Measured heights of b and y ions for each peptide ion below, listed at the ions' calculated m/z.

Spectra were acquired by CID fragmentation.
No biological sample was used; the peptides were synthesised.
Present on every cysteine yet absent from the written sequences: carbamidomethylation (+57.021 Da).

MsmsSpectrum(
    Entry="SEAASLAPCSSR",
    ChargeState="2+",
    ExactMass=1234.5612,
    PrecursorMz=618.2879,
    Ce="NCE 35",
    ms2=[(175.119, 1, "y1"), (217.082, 3, "b2"), (262.151, 1, "y2"), (288.119, 8, "b3"), (339.155, 1, "y6(2+)"), (349.183, 1, "y3"), (359.156, 8, "b4"), (395.697, 1, "y7(2+)"), (446.188, 6, "b5"), (474.732, 1, "y9(2+)"), (509.214, 1, "y4"), (510.251, 7, "y10(2+)"), (559.272, 25, "b6"), (606.266, 100, "y5"), (630.309, 19, "b7"), (677.304, 72, "y6"), (727.362, 1, "b8"), (790.388, 17, "y7"), (877.420, 22, "y8"), (887.393, 1, "b9"), (948.457, 6, "y9"), (974.425, 1, "b10"), (1019.494, 4, "y10"), (1061.457, 1, "b11")]
)

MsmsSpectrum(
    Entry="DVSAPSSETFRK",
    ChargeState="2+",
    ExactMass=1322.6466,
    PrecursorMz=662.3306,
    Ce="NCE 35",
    ms2=[(215.103, 6, "b2"), (302.135, 4, "b3"), (303.214, 1, "y2"), (373.172, 2, "b4"), (384.206, 1, "y6(2+)"), (427.722, 1, "y7(2+)"), (450.282, 2, "y3"), (470.225, 1, "b5"), (476.248, 51, "y8(2+)"), (511.767, 19, "y9(2+)"), (551.330, 6, "y4"), (555.283, 50, "y10(2+)"), (589.278, 1, "b11(2+)"), (604.817, 51, "y11(2+)"), (644.289, 11, "b7"), (680.373, 3, "y5"), (767.405, 6, "y6"), (773.331, 1, "b8"), (854.437, 7, "y7"), (874.379, 1, "b9"), (951.489, 100, "y8"), (1021.447, 1, "b10"), (1022.527, 7, "y9"), (1109.559, 13, "y10"), (1177.548, 3, "b11"), (1208.627, 1, "y11")]
)

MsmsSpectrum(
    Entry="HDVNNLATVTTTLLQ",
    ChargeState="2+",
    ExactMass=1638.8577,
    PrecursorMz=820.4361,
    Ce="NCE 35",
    ms2=[(253.093, 1, "b2"), (260.160, 9, "y2"), (352.162, 1, "b3"), (373.245, 5, "y3"), (433.212, 1, "b8(2+)"), (466.204, 1, "b4"), (474.292, 6, "y4"), (482.746, 1, "b9(2+)"), (533.270, 2, "b10(2+)"), (575.340, 10, "y5"), (580.247, 3, "b5"), (583.794, 1, "b11(2+)"), (634.318, 3, "b12(2+)"), (676.388, 71, "y6"), (690.859, 22, "b13(2+)"), (693.331, 19, "b6"), (747.402, 38, "b14(2+)"), (764.369, 33, "b7"), (775.456, 15, "y7"), (865.416, 17, "b8"), (876.504, 20, "y8"), (947.541, 17, "y9"), (964.485, 100, "b9"), (1060.625, 1, "y10"), (1065.532, 16, "b10"), (1166.580, 9, "b11"), (1174.668, 1, "y11"), (1267.628, 10, "b12"), (1288.711, 1, "y12"), (1380.712, 27, "b13"), (1387.779, 1, "y13"), (1493.796, 18, "b14")]
)

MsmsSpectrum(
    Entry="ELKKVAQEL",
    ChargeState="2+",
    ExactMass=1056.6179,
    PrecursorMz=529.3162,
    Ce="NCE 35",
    ms2=[(243.134, 24, "b2"), (261.145, 7, "y2"), (371.229, 7, "b3"), (389.203, 8, "y3"), (399.248, 10, "b7(2+)"), (408.253, 19, "y7(2+)"), (460.240, 7, "y4"), (463.769, 38, "b8(2+)"), (464.795, 100, "y8(2+)"), (499.324, 2, "b4"), (559.309, 8, "y5"), (598.392, 6, "b5"), (669.429, 8, "b6"), (687.404, 26, "y6"), (797.488, 13, "b7"), (815.499, 16, "y7"), (926.531, 1, "b8"), (928.583, 1, "y8")]
)

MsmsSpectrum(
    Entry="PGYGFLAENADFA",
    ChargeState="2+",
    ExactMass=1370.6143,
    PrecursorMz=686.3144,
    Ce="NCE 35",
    ms2=[(237.123, 14, "y2"), (318.145, 3, "b3"), (352.150, 6, "y3"), (375.166, 3, "b4"), (423.187, 5, "y4"), (522.235, 26, "b5"), (537.230, 33, "y5"), (635.319, 53, "b6"), (666.273, 46, "y6"), (706.356, 54, "b7"), (737.310, 26, "y7"), (835.398, 61, "b8"), (850.394, 19, "y8"), (949.441, 18, "b9"), (997.463, 5, "y9"), (1020.479, 21, "b10"), (1054.484, 3, "y10"), (1135.505, 100, "b11"), (1217.547, 1, "y11"), (1282.574, 2, "b12")]
)